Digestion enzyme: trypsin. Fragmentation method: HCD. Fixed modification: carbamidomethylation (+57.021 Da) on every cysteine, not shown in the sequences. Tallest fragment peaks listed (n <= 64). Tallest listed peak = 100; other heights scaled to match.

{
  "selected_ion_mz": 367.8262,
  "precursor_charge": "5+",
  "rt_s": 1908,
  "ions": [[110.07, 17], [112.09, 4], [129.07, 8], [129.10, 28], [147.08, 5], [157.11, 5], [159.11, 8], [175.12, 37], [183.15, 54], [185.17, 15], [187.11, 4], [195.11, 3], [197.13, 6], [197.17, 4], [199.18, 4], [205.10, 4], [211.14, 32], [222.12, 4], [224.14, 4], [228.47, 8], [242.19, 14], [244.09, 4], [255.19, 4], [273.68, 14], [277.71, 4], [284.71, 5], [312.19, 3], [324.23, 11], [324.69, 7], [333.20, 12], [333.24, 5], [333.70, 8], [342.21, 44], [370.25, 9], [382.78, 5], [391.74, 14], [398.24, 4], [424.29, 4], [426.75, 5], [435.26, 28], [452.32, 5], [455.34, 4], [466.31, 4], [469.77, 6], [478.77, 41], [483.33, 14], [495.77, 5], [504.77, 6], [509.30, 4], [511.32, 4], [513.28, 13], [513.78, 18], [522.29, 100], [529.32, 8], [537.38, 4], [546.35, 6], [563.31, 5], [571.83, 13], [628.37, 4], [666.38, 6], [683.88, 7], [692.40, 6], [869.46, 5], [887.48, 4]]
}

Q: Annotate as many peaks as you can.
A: 175.12: y1 | 546.35: y4 | 273.68: y4^2+ | 342.21: y5^2+ | 228.47: y5^3+ | 391.74: y6^2+ | 435.26: y7^2+ | 478.77: y8^2+ | 522.29: y9^2+ | 571.83: y10^2+ | 628.37: y11^2+ | 692.40: y12^2+ | 211.14: b2 | 324.23: b3 | 452.32: b4 | 157.11: y1-18 | 529.32: y4-17 | 666.38: y5-17 | 333.20: y5-18^2+ | 333.70: y5-17^2+ | 426.75: y7-17^2+ | 469.77: y8-18^2+ | 513.28: y9-18^2+ | 513.78: y9-17^2+ | 563.31: y10-17^2+ | 683.88: y12-17^2+ | 183.15: a2 | 159.11: int VS-28 | 187.11: int VS | 242.19: int LK | 370.25: int LKQ | 483.33: int ILKQ | 509.30: int HSKR | 110.07: H immonium | 112.09: R-17 immonium

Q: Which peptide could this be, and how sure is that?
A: PILKQLVSSSVHSKRR (confident, 99%)

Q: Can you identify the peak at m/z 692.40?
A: The ion y12^2+ accounts for m/z 692.40: the last 12 residues (QLVSSSVHSKRR), charge 2+.

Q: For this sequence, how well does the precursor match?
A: The mass error is +2.5 ppm, as the calculated m/z is 367.8253.

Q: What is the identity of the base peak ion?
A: m/z 522.29 is due to y9^2+, that is, the last 9 residues (SSSVHSKRR), charge 2+.